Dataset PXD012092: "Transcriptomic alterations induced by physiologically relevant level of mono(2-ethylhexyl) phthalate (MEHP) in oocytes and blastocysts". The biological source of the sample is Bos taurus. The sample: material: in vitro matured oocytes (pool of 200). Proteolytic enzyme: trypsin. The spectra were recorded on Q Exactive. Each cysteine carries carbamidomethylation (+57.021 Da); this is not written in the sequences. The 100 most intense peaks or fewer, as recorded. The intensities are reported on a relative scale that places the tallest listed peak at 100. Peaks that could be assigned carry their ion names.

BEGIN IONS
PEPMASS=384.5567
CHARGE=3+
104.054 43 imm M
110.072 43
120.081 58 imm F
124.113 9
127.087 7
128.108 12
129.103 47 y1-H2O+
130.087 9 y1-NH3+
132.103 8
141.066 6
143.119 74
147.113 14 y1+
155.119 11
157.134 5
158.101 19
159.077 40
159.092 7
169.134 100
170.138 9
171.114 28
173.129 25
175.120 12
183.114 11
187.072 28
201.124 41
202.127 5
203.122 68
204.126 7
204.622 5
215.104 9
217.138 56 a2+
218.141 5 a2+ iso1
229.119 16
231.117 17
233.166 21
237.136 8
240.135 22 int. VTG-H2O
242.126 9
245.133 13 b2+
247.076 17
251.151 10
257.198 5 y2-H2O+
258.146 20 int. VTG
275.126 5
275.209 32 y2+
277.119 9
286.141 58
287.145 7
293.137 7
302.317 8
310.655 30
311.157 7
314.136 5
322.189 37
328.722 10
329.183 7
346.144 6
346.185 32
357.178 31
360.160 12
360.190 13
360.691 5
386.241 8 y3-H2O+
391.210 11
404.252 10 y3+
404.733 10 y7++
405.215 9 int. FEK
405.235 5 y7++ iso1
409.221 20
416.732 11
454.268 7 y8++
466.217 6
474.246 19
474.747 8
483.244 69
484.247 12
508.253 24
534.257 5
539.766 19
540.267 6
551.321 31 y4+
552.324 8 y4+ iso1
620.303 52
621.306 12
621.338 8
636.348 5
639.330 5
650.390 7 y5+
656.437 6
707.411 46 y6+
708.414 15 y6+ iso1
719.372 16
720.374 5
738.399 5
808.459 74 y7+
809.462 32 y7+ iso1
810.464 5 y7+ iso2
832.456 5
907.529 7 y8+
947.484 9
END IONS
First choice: LMVTGVFEKK
Est. probability: 99%
Modified residues: none
Calculated monoisotopic mass: 1150.6420 Da
Precursor error: +5.4 ppm
Residues whose order the peaks leave open: L1-M2